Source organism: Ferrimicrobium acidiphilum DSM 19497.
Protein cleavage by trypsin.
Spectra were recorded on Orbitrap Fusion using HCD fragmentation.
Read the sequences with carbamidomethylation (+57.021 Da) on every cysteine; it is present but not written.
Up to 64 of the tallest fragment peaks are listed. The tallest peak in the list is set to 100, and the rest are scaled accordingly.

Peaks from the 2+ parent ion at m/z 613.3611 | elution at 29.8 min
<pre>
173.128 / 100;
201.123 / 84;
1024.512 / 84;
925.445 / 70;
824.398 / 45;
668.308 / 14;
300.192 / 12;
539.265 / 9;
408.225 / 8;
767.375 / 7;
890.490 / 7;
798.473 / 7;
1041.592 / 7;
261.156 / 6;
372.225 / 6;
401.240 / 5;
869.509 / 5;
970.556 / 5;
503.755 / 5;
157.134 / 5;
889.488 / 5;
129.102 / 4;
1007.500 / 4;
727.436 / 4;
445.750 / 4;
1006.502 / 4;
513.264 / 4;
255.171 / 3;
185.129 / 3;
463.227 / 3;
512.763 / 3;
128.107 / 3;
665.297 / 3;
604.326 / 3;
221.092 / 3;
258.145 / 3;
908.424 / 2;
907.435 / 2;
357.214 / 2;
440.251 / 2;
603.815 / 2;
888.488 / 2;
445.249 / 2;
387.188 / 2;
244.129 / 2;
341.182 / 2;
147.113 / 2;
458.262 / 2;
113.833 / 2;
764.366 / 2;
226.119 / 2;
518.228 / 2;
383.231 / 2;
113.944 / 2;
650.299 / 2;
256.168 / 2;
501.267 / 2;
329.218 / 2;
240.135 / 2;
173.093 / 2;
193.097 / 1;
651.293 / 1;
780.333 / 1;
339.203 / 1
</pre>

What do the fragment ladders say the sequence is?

For precursor m/z 613.3611 and charge 2+: neutral mass 1224.708 Da.

y ions in order from the C-terminus, measured from water plus a proton (19.018):
y1 147.113: +128.095 = K
y 372.225: +225.112 = possibly P + Q (order not shown)
y 501.267: +129.042 = a mass that would fit E
y 727.436: +226.169 = a mass that would fit L/I + L/I
y 798.473: +71.037 = A
y 869.509: +71.036 = A
y 970.556: +101.047 = T
y 1041.592: +71.036 = A
Intact peptide (MH+) less the final y ion: 184.12 = possibly A + L/I (order not shown)

b-ion ladder, read starting at the N-terminus, from a single proton (1.007):
b2 185.129: +184.122 = possibly A + L/I (order not shown)
b3 256.168: +71.039 = A
b4 357.214: +101.046 = T

That gives <gap 184.122>ATAA<gap 226.169><gap 129.042><gap 225.112>K; these steps do not settle the rest.

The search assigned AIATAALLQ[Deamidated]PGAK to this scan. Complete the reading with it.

AI accounts for the 184.122 gap (calc. 184.121).
LL accounts for the 226.169 gap (calc. 226.168).
Q[Deamidated] accounts for the 129.042 gap (calc. 129.043).
PGA accounts for the 225.112 gap (calc. 225.111).
The whole peptide comes to 1224.708 Da, against 1224.708 measured.

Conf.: 98%
Ion assignments: 129.10 y1-H2O, 147.11 y1, 157.13 a2, 185.13 b2, 201.12 y2-NH3, 226.12 internal PGA, 244.13 internal ATA, 256.17 b3, 258.15 y3-NH3, 329.22 a4, 339.20 b4-H2O, 357.21 b4, 372.23 y4, 501.27 y5, 727.44 y7, 798.47 y8, 869.51 y9, 970.56 y10, 1041.59 y11